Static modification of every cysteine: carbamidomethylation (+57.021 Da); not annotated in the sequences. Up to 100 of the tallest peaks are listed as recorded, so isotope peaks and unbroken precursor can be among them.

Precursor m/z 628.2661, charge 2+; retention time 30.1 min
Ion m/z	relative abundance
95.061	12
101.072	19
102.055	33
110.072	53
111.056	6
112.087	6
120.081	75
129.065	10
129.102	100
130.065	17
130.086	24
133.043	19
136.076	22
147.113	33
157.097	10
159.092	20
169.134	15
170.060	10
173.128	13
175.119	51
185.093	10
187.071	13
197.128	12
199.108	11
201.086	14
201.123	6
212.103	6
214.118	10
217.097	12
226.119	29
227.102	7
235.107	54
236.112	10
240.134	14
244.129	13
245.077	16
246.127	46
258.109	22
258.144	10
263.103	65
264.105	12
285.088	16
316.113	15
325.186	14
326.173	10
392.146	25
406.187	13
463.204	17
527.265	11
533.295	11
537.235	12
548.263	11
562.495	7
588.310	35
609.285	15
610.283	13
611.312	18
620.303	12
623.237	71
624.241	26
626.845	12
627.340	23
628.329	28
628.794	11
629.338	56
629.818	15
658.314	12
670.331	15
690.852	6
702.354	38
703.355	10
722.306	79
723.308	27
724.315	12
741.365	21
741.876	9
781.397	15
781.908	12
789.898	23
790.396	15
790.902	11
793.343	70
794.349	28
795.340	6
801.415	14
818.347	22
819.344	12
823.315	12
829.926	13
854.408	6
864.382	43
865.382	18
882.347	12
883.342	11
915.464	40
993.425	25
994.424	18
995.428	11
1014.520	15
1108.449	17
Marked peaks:
  175.119 y1 +R
  463.204 y3 +CQ
  623.237 y4 +C
  722.306 y5 +V
  793.343 y6 +A
  864.382 y7 +A
  993.425 y8 +E
  1108.449 y9 +D
  263.103 b2 +FD
  392.146 b3 +E
  235.107 a2
  316.113 int. DEA
  101.072 Q immonium
  102.055 E immonium
  112.087 R-NH3 immonium
  120.081 F immonium
  133.043 C(cam) immonium
  236.112 a2 iso1
  264.105 b2 iso1
  624.241 y4 iso1
  723.308 y5 iso1
  724.315 y5 iso2
  794.349 y6 iso1
  865.382 y7 iso1
  994.424 y8 iso1
  995.428 y8 iso2
Putative peptide: FDEAAVCCQR (confident, 99%)
Calculated monoisotopic mass: 1254.5121 Da; Intensity explained: 40%; Backbone bonds with an ion: 8 of 9; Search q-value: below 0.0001; Source protein: G-protein-signaling modulator 1 (GPSM1, Q86YR5); Observed mass: 1254.518 Da; Order taken from the database: C8-Q9

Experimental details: The study's record names Homo sapiens and Mus musculus. Recorded for this sample: strain: hiPSC-derived induced neurons; material: induced neurons; time: 3 weeks; extract: postsynaptic density fraction. Proteolytic enzyme: trypsin. Fragmentation was carried out by HCD, with Q Exactive as the instrument.